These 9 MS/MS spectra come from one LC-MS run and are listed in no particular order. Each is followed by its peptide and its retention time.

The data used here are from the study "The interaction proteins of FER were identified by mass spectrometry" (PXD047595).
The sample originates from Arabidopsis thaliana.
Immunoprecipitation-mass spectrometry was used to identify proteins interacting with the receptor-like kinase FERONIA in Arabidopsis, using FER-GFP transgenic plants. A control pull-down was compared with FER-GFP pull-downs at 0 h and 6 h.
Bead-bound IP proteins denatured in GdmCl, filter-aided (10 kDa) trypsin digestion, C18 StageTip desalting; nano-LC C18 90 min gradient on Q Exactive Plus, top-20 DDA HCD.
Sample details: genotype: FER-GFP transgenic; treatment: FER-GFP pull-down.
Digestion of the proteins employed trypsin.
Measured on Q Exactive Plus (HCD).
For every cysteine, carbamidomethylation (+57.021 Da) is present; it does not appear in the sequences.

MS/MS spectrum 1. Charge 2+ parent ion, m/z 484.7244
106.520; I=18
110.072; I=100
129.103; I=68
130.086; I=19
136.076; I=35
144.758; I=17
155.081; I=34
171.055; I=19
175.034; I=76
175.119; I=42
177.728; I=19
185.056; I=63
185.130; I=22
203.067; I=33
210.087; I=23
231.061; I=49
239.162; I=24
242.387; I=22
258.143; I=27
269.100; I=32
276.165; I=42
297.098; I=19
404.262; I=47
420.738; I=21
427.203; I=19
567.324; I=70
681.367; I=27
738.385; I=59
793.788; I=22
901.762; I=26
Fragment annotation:
* 175.119 = y1
* 276.165 = y2
* 404.262 = y3
* 567.324 = y4
* 681.367 = y5
* 738.385 = y6
* 231.061 = b2
* 203.067 = a2
* 136.076 = Y immonium
Sequence: DDGNYKTR
Confidence: 0.99
RT (min): 18.4

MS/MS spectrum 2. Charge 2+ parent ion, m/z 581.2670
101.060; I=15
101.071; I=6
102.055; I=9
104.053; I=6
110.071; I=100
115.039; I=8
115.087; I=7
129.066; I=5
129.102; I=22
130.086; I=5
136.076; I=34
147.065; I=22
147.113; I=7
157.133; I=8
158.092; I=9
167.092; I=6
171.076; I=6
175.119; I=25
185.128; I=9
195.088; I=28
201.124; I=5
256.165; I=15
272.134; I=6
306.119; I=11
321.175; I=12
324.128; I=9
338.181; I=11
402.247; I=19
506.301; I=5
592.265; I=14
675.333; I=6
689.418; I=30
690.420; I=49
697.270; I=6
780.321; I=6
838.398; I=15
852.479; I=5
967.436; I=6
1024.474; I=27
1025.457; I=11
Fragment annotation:
* 175.119 = y1
* 402.247 = y3
* 675.333 = y6
* 338.181 = y6²⁺
* 838.398 = y7
* 967.436 = y8
* 1024.474 = y9
* 195.088 = b2
* 324.128 = b3
* 158.092 = y1-NH3
* 272.134 = y2-NH3
* 306.119 = b3-H2O
* 167.092 = a2
* 102.055 = E immonium
* 110.071 = H immonium
* 136.076 = Y immonium
Sequence: HGEYGTDLNR
Confidence: 0.99
RT (min): 35.9

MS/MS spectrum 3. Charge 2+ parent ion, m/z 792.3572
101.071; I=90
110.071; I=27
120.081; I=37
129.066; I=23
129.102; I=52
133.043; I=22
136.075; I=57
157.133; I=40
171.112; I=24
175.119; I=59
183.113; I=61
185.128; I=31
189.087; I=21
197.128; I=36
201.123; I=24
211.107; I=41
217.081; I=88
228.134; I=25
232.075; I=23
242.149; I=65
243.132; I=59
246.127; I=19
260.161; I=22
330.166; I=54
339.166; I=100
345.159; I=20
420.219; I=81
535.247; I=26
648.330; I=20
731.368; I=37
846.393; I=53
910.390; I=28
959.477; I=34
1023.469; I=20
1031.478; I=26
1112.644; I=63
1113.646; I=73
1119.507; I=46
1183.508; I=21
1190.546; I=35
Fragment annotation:
* 175.119 = y1
* 420.219 = y4
* 535.247 = y5
* 648.330 = y6
* 910.390 = y8
* 1023.469 = y9
* 1183.508 = y10
* 217.081 = b2
* 330.166 = b3
* 731.368 = y7-CH4SO
* 846.393 = y8-CH4SO
* 959.477 = y9-CH4SO
* 1119.507 = y10-CH4SO
* 1190.546 = y11-CH4SO
* 189.087 = a2
* 345.159 = IAC internal
* 133.043 = C(cam) immonium
Sequence: TDIACLDM(+15.99)LDTGSR
Confidence: 0.99
RT (min): 71.5

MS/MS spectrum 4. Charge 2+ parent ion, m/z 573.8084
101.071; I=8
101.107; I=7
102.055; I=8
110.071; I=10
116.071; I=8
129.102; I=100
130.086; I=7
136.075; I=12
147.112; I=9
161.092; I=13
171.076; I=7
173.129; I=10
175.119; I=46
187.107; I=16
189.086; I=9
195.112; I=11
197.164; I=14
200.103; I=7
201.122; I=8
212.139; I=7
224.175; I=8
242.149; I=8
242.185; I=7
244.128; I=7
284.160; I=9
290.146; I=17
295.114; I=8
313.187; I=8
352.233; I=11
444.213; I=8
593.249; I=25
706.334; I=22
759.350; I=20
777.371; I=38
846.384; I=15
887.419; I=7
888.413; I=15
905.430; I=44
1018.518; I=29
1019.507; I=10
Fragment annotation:
* 175.119 = y1
* 290.146 = y2
* 593.249 = y5
* 706.334 = y6
* 777.371 = y7
* 905.430 = y8
* 1018.518 = y9
* 242.185 = b2
* 887.419 = y8-H2O
* 888.413 = y8-NH3
* 444.213 = y8-H2O²⁺
* 224.175 = b2-H2O
* 352.233 = b3-H2O
* 101.107 = a1
* 173.129 = LS-CO internal
* 200.103 = QA internal
* 201.122 = LS internal
* 242.149 = LQ internal
* 313.187 = LQA internal
* 101.071 = Q immonium
* 102.055 = E immonium
Sequence: KLQALSSEDR
Confidence: 0.99
RT (min): 34.6

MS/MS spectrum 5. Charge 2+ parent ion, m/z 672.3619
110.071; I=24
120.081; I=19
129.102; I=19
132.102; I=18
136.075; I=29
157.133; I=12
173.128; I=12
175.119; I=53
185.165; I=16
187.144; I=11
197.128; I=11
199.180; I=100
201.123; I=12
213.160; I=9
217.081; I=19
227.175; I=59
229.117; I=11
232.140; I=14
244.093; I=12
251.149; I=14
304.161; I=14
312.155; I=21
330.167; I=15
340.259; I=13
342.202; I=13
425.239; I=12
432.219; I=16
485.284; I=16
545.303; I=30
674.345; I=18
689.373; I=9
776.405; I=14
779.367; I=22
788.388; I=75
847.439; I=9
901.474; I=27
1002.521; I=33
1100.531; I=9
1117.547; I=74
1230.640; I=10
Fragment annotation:
* 175.119 = y1
* 304.161 = y2
* 432.219 = y3
* 545.303 = y4
* 674.345 = y5
* 788.388 = y6
* 901.474 = y7
* 1002.521 = y8
* 1117.547 = y9
* 1230.640 = y10
* 227.175 = b2
* 342.202 = b3
* 425.239 = b4-H2O
* 199.180 = a2
* 201.123 = LD-CO internal
* 217.081 = DT internal
* 229.117 = LD internal
* 244.093 = NE internal
* 312.155 = LDT-H2O internal
* 330.167 = LDT internal
Sequence: ILDTINEIQER
Confidence: 0.99
RT (min): 69.9

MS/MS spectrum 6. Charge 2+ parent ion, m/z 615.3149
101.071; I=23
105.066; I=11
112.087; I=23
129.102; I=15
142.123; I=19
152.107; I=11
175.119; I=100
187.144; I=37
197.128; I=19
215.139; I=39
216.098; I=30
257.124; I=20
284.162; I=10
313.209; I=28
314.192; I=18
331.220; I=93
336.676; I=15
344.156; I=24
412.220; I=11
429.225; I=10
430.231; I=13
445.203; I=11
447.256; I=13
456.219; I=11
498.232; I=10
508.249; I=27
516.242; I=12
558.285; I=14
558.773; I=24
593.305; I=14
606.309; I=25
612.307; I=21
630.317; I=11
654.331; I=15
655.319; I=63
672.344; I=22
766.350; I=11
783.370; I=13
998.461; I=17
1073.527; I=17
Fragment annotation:
* 175.119 = y1
* 331.220 = y2
* 672.344 = y5
* 336.676 = y5²⁺
* 508.249 = y8²⁺
* 558.773 = y9²⁺
* 215.139 = b2
* 430.231 = b4
* 558.285 = b5
* 313.209 = y2-H2O
* 314.192 = y2-NH3
* 429.225 = y3-NH3
* 654.331 = y5-H2O
* 655.319 = y5-NH3
* 783.370 = y6-NH3
* 456.219 = y7-NH3²⁺
* 998.461 = y8-NH3
* 197.128 = b2-H2O
* 284.162 = b3-H2O
* 412.220 = b4-H2O
* 187.144 = a2
* 606.309 = parent-H2O²⁺
* 216.098 = SQ internal
* 257.124 = QQ internal
* 344.156 = SQQ internal
* 445.203 = TSQQ internal
* 498.232 = PEDR internal
* 101.071 = Q immonium
* 112.087 = R-NH3 immonium
Sequence: LTSQQPEDRR
Confidence: 0.99
RT (min): 23.1

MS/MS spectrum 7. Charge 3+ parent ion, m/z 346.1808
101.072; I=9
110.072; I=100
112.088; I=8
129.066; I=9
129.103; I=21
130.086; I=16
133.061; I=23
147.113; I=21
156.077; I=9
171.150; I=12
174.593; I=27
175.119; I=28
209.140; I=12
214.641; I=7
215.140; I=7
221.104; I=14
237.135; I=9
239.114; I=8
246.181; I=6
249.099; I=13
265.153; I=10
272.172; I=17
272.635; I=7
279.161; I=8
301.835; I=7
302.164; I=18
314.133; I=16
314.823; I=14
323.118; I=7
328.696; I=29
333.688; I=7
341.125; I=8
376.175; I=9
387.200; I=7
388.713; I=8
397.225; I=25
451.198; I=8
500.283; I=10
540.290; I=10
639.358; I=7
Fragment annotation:
* 175.119 = y1
* 272.172 = y2
* 214.641 = y3²⁺
* 279.161 = y4²⁺
* 328.696 = y5²⁺
* 397.225 = y6²⁺
* 265.153 = y6³⁺
* 540.290 = y4-NH3
* 639.358 = y5-NH3
* 388.713 = y6-NH3²⁺
* 209.140 = HV-CO internal
* 237.135 = HV internal
* 101.072 = Q immonium
* 110.072 = H immonium
* 112.088 = R-NH3 immonium
Sequence: DQHVERPR
Confidence: 0.99
RT (min): 20.5

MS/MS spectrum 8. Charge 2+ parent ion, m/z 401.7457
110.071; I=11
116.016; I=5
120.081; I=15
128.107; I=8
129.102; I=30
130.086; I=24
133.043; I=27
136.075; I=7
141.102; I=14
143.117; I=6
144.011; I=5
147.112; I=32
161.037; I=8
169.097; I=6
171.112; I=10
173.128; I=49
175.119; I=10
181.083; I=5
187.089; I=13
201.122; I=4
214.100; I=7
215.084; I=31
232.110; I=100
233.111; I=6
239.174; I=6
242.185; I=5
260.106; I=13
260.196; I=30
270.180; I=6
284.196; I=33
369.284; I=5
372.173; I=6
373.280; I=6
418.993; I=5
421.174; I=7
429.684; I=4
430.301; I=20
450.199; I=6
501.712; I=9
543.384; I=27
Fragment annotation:
* 147.112 = y1
* 260.196 = y2
* 373.280 = y3
* 430.301 = y4
* 543.384 = y5
* 260.106 = b2
* 129.102 = y1-H2O
* 130.086 = y1-NH3
* 242.185 = y2-H2O
* 133.043 = a1
* 232.110 = a2
* 143.117 = LG-CO internal
* 171.112 = LG internal
* 270.180 = VLG internal
* 284.196 = LGL internal
Sequence: CVLGLLK
Confidence: 0.99
RT (min): 71.9

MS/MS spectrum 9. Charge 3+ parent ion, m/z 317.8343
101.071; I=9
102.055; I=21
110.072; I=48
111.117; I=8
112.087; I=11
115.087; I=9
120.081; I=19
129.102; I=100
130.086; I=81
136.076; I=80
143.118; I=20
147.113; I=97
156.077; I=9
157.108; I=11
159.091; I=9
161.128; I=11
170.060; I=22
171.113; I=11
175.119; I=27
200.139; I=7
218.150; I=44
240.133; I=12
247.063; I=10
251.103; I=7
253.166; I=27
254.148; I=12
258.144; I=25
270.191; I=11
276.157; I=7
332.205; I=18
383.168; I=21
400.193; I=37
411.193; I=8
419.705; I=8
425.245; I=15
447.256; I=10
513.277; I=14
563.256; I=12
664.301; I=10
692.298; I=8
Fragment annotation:
* 147.113 = y1
* 276.157 = y2
* 419.705 = y6²⁺
* 270.191 = b2
* 513.277 = b4
* 129.102 = y1-H2O
* 130.086 = y1-NH3
* 258.144 = y2-H2O
* 411.193 = y6-NH3²⁺
* 253.166 = b2-NH3
* 400.193 = RQD internal
* 563.256 = RQDY internal
* 101.071 = Q immonium
* 102.055 = E immonium
* 112.087 = R-NH3 immonium
* 136.076 = Y immonium
Sequence: IRQDYEK
Confidence: 0.99
RT (min): 23.0